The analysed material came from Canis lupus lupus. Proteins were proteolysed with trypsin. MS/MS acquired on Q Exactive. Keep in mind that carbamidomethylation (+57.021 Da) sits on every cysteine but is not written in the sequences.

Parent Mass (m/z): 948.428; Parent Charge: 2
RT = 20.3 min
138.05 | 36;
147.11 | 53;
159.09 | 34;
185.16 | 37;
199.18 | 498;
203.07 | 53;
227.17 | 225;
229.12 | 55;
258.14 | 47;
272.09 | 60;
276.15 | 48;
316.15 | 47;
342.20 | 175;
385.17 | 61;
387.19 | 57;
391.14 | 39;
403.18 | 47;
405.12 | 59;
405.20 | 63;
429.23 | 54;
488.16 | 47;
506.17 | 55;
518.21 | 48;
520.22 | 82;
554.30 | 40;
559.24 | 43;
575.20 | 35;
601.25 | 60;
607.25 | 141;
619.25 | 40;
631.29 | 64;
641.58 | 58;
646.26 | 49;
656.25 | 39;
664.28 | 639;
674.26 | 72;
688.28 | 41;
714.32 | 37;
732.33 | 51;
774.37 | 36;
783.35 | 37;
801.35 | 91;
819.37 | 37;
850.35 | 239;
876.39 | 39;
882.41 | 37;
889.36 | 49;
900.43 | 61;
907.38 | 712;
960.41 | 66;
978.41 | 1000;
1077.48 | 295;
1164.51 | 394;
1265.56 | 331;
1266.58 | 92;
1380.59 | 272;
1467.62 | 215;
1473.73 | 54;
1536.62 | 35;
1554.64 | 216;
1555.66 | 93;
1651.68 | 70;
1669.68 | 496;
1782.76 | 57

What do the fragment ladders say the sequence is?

The precursor, m/z 948.428 with charge state 2+, has neutral mass 1894.841 Da.

From a start of water plus a proton (19.018), the y ions read from the C-terminal end:
y1 147.11: +128.09 = K
y2 276.15: +129.04 = E
y3 405.20: +129.05 = E
y4 520.22: +115.02 = D
y5 607.25: +87.03 = S
y6 664.28: +57.03 = G
y7 850.35: +186.07 = W
y8 907.38: +57.03 = G
y9 978.41: +71.03 = A
y10 1077.48: +99.07 = V
y11 1164.51: +87.03 = S
y12 1265.56: +101.05 = T
y13 1380.59: +115.03 = D
y14 1467.62: +87.03 = S
y15 1554.64: +87.02 = S
y16 1669.68: +115.04 = D
y17 1782.76: +113.08 = L/I
What is left from the last y ion to MH+: 113.09 = L/I

The b series goes from the N-terminus, and its starting value is a proton (1.007):
b2 227.17: +226.16 = a gap consistent with L/I + L/I
b3 342.20: +115.03 = D
b4 429.23: +87.03 = S
b6 631.29: +202.06 = tentatively A + M, or D + S, order unknown
b7 732.33: +101.04 = T
b8 819.37: +87.04 = S

The matched peptide reads ILDSSDTSVAGWGSDEEK and has a calculated mass of 1894.843 Da. These steps cannot tell L from I.

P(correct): 0.99
Fragment assignments: y(1) = 147.11; y(2) = 276.15; y(3) = 405.20; y(4) = 520.22; y(5) = 607.25; y(6) = 664.28; y(7) = 850.35; y(8) = 907.38; y(9) = 978.41; y(10) = 1077.48; y(11) = 1164.51; y(12) = 1265.56; y(13) = 1380.59; y(14) = 1467.62; y(15) = 1554.64; y(16) = 1669.68; y(17) = 1782.76; b(2) = 227.17; b(3) = 342.20; b(4) = 429.23; b(6) = 631.29; b(7) = 732.33; b(8) = 819.37; y(2)-H2O = 258.14; y(3)-H2O = 387.19; y(6)-H2O = 646.26; y(8)-H2O = 889.36; y(9)-H2O = 960.41; y(16)-H2O = 1651.68; b(7)-H2O = 714.32; b(8)-H2O = 801.35; b(9)-H2O = 900.43; a(2) = 199.18; internal-DS = 203.07; internal-LD = 229.12; internal-LDS = 316.15; internal-SSDT = 391.14; internal-LDSS = 403.18; internal-DSSD = 405.12; immonium W = 159.09